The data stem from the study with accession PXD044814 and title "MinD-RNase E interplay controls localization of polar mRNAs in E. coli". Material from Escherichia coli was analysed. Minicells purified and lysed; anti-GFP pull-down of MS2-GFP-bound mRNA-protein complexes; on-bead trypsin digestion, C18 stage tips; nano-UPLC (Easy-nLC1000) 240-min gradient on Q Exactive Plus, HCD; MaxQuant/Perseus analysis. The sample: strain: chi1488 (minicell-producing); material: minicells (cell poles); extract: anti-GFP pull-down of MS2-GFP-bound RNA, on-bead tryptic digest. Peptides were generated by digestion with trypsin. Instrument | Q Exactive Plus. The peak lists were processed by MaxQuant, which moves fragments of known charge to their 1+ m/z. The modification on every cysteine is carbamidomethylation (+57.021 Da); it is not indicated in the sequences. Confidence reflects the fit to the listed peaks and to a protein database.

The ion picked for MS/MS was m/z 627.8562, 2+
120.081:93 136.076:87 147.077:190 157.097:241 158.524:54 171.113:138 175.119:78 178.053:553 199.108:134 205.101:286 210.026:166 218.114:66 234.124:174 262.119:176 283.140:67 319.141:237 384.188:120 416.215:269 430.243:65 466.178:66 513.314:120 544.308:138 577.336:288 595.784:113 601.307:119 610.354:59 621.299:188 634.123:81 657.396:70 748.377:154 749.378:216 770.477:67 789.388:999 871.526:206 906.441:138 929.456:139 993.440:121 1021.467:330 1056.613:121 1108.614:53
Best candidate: TPGQTLLKPTAQ (99%)
Mods: none; Theoretical neutral mass: 1253.6980 Da; Error: -0.1 ppm; Explained intensity: 28%; Bonds covered: 9 of 11; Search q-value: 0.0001; From protein: Spermidine N(1)-acetyltransferase (speG, P0A952); Neutral mass: 1253.698 Da
Ion assignments: y1 (147.077), a2 (171.113), b2 (199.108), y2 (218.114), internal PGQ (283.140), b4 (384.188), y4 (416.215), y5 (544.308), y11++ (577.336), internal PGQTLL (610.354), y6 (657.396), y7 (770.477), y8 (871.526), y10 (1056.613)